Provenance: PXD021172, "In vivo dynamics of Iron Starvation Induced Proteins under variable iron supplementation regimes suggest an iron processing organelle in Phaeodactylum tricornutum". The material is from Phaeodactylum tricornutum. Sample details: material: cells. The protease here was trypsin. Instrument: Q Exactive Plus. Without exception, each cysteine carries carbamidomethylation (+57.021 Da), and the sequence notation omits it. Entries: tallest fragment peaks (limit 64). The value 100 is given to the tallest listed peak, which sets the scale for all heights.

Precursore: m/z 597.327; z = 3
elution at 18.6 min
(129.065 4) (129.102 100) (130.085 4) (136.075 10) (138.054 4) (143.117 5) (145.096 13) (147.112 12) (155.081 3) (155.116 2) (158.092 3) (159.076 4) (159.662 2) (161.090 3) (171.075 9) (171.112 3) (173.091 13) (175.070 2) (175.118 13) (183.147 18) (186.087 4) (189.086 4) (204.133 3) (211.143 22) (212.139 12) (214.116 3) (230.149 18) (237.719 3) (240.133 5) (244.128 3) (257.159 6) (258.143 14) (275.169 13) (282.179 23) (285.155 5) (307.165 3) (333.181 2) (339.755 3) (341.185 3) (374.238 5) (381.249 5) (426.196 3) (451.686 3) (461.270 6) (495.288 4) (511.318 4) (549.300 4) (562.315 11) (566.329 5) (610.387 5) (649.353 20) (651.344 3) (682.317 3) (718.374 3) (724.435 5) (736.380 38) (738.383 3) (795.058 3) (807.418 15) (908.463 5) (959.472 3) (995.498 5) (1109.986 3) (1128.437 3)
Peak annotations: 129.102 (y1-H2O), 130.085 (y1-NH3), 147.112 (y1), 212.139 (b2-H2O), 230.149 (b2), 257.159 (y2-H2O), 258.143 (y2-NH3), 275.169 (y2), 282.179 (int PIA), 285.155 (int AVN), 374.238 (y3), 381.249 (int PIAV), 461.270 (y4), 495.288 (int PIAVN), 511.318 (b5), 562.315 (y5), 566.329 (int PIAVNA), 610.387 (b6), 649.353 (y6), 718.374 (y7-H2O), 724.435 (b7), 736.380 (y7), 807.418 (y8), 908.463 (y9), 995.498 (y10)
Hits:
1) TKPIAVNASTASSTSVQK (very strong, 99%)
Modifications: none
Chemical formula: C75H132N22O28
Monoisotopic mass: 1788.9581 Da
Intensity explained: 63%
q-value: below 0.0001
Organism: Phaeodactylum tricornutum
Neutral mass: 1788.959 Da
Order taken from the database: T1-K2, P3-A5